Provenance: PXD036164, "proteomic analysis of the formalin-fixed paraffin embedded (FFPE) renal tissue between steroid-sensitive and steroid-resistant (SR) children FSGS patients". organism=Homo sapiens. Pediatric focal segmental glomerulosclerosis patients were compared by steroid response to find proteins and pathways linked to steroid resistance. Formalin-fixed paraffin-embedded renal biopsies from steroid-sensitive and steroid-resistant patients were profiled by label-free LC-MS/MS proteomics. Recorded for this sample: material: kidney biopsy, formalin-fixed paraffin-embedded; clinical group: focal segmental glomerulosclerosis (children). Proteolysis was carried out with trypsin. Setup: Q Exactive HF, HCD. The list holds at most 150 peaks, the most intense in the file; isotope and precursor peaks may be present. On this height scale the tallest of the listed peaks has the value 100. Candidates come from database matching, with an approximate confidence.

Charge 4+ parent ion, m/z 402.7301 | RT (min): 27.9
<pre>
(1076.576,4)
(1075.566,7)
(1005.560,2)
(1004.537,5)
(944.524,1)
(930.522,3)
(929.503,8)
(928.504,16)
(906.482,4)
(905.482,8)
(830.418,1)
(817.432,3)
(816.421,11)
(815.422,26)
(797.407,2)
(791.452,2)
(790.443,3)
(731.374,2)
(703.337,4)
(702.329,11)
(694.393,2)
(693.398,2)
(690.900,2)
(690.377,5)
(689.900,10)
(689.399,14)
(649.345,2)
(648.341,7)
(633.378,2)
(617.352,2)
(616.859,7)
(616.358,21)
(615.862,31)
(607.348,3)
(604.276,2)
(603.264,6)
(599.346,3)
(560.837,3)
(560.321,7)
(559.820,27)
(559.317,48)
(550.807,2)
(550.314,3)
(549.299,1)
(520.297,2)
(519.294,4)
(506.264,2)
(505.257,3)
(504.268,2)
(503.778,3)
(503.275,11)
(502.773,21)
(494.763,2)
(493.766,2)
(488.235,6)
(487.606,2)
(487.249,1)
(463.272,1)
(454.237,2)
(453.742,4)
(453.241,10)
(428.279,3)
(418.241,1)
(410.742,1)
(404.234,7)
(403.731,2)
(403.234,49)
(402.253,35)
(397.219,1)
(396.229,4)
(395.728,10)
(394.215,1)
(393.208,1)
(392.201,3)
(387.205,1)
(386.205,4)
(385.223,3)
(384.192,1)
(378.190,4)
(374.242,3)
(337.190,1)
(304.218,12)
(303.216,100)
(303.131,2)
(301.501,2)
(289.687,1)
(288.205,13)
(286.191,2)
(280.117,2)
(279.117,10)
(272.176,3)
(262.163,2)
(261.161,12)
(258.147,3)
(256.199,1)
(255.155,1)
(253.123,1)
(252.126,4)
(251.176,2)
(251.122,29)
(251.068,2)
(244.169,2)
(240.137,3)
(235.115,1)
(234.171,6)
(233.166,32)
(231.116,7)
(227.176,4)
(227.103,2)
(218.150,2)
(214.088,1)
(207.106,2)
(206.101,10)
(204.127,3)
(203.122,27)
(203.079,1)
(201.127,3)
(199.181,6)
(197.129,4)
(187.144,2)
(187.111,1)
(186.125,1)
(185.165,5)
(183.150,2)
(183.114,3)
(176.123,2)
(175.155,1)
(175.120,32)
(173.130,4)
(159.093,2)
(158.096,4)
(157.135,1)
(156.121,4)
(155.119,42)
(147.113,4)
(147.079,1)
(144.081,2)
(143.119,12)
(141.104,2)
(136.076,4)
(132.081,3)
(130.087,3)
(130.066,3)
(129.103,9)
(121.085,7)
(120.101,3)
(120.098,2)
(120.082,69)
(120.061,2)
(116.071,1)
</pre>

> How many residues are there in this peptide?
The peptide is 13 residues long.

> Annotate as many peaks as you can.
mz,ion
303.216,y2
120.082,immonium F
559.317,y9++
175.120,y1
233.166,internal-FL-CO
615.862,y10++
251.122,internal-MF-CO
203.122,a2
559.820,y9++ isotope
502.773,y8++
616.358,y10++ isotope
689.399,y11++
304.218,y2 isotope
261.161,internal-FL
503.275,y8++ isotope
689.900,y11++ isotope
453.241,y7++
395.728,y6++
279.117,internal-MF
905.482,y7
560.321,y9++ 2nd isotope
121.085,immonium F isotope
648.341,y5
616.859,y10++ 2nd isotope
231.116,b2
199.181,internal-LL-CO
234.171,internal-FL-CO isotope
488.235,internal-DK(me)ET
1004.537,y8
252.126,internal-MF-CO isotope
158.096,y1-NH3
519.294,y4
227.176,internal-LL
453.742,y7++ isotope
378.190,b3
396.229,y6++ isotope
906.482,y7 isotope
258.147,internal-DK(me)
790.443,y6
392.201,internal-MFL
204.127,a2 isotope
503.778,y8++ 2nd isotope
607.348,y10-NH3++
550.314,y9-H2O++
520.297,y4 isotope
550.807,y9-NH3++
176.123,y1 isotope
286.191,y2-NH3
262.163,internal-FL isotope
493.766,y8-H2O++
280.117,internal-MF isotope
791.452,y6 isotope
649.345,y5 isotope
393.208,internal-MFL isotope
418.241,y3

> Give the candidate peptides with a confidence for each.
VMFLLVDK(me)ETDKR (highly likely)

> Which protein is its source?
Na(+)/H(+) exchange regulatory cofactor NHE-RF3 (PDZK1, Q5T2W1), residues 207 to 219 (shared; other genes: 1).

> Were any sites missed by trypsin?
1: after K12.